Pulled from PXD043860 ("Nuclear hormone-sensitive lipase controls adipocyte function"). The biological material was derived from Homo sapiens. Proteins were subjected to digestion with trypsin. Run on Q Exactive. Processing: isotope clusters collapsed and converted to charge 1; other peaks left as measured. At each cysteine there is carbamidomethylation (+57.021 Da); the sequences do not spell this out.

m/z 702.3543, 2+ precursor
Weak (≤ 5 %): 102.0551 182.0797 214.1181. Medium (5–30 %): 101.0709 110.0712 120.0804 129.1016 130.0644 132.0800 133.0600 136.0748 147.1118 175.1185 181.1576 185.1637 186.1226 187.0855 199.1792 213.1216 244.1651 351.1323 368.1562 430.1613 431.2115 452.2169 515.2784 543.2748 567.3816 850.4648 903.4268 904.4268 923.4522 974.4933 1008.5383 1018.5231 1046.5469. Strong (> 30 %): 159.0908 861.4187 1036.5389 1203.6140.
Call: KEGDLPPLWWY - 75%
Fragment ions:
182.0797,y1
368.1562,y2
861.4187,y6
974.4933,y7
543.2748,b5
850.4648,b8
1036.5389,b9
1018.5231,b9-H2O
515.2784,a5
1008.5383,a9
102.0551,imm. E
136.0748,imm. Y
159.0908,imm. W